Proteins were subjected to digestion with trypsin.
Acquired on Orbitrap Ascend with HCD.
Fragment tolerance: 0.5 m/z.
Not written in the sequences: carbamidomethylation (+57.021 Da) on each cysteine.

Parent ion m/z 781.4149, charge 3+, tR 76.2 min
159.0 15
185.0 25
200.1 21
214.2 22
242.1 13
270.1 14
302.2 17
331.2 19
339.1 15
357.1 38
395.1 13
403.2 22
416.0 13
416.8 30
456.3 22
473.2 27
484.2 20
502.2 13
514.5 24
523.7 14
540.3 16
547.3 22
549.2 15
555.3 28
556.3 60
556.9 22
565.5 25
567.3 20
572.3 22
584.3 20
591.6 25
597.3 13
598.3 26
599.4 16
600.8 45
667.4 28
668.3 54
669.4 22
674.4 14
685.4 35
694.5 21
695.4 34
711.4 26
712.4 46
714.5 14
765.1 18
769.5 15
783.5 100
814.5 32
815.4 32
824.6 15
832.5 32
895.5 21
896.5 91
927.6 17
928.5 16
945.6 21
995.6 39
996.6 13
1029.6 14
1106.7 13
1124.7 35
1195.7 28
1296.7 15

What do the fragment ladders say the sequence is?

The uncharged mass of the precursor at m/z 781.4149 (3+) is 2341.223 Da.

y series (read from the C-terminus; start 19.018, water plus a proton):
y2 270.1: +251.1 = maybe H + N; order not shown
y3 357.1: +87.0 = S
y4 456.3: +99.2 = V
y5 584.3: +128.0 = K/Q
y6 712.4: +128.1 = K/Q
y7 783.5: +71.1 = A
y8 896.5: +113.0 = L/I
y9 995.6: +99.1 = V
y10 1124.7: +129.1 = E
y11 1195.7: +71.0 = A
y12 1296.7: +101.0 = T
Mass difference, last y ion to MH+: 1045.5 = an unread stretch

For the b series, read from the N-terminus and start from a proton (1.007):
b2 242.1: +241.1 = maybe K/Q + L/I; order not shown
b? 572.3: +330.2 = an unread stretch
b? 685.4: +113.1 = L/I
b? 832.5: +147.1 = F
b? 945.6: +113.1 = L/I

Across the two ladders, b 945.6 to the complement of y 1296.7: 100.9 = T

From these steps alone: {241.1}{330.2}LFLTTAEVLA(K/Q)(K/Q)VS{251.1}. Leu and Ile weigh the same, so both are written L.

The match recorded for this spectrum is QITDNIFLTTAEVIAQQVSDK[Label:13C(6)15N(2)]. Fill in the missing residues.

QI weighs 241.143, for the gap of 241.1.
TDN weighs 330.118, for the gap of 330.2.
DK[Label:13C(6)15N(2)] weighs 251.136, for the gap of 251.1.
Whole peptide: calculated 2341.226 Da, measured 2341.223.

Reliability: almost certain, 99%
Fragment annotation: 214.2: a2, 242.1: b2, 270.1: y2, 357.1: y3, 416.8: b7^2, 456.3: y4, 555.3: b5-NH3, 565.5: b10-H2O^2, 567.3: y5-NH3, 572.3: b5, 584.3: y5, 598.3: y11^2, 600.8: b11-H2O^2, 667.4: b6-H2O, 668.3: b6-NH3, 669.4: b6-NH3+i, 674.4: b12^2, 685.4: b6, 695.4: y6-NH3, 712.4: y6, 783.5: y7, 814.5: b7-H2O, 832.5: b7, 896.5: y8, 927.6: b8-H2O, 945.6: b8, 995.6: y9, 996.6: y9+i, 1029.6: b9-NH3, 1106.7: y10-H2O, 1124.7: y10, 1195.7: y11, 1296.7: y12